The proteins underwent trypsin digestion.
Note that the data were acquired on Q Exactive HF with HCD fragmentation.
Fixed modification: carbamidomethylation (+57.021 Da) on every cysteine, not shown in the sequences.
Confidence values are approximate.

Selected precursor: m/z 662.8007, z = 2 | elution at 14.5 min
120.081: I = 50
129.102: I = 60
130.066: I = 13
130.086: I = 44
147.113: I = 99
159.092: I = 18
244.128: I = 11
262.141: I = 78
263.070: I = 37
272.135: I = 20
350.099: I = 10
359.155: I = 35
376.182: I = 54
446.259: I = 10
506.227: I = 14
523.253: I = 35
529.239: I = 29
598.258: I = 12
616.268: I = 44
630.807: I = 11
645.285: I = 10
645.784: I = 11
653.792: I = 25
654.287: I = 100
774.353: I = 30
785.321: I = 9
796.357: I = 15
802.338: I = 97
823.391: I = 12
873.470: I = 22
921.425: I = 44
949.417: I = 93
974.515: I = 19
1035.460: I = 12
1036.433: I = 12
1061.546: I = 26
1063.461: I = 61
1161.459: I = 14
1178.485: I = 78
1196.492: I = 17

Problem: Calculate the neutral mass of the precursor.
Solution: Multiplying (m/z − 1.00728) by 2 gives a neutral mass of 1323.587 Da.

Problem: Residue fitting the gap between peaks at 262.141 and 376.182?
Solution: A gap of 114.041 fits asparagine (N), residue mass 114.043.

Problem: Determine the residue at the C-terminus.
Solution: Lysine (K)

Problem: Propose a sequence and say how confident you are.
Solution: RDQESWFNDK
Chance of being right: 99%
Runners-up: none

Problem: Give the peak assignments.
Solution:
  147.113 y1
  262.141 y2
  376.182 y3
  523.253 y4
  796.357 y6
  272.135 b2
  529.239 b4
  616.268 b5
  949.417 b7
  1063.461 b8
  1178.485 b9
  129.102 y1-H2O
  130.086 y1-NH3
  244.128 y2-H2O
  359.155 y3-NH3
  506.227 y4-NH3
  1035.460 y8-H2O
  1036.433 y8-NH3
  598.258 b5-H2O
  785.321 b6-NH3
  1161.459 b9-NH3
  921.425 a7
  653.792 precursor-H2O(2+)
  654.287 precursor-NH3(2+)
  120.081 imm. F
  159.092 imm. W
Looks chimeric with: M(+15.99)DSTANEIEAVK (2+, m/z 662.31): b2 263.070, b3 350.099, y4 446.259, y8 873.470, y9 974.515, y10 1061.546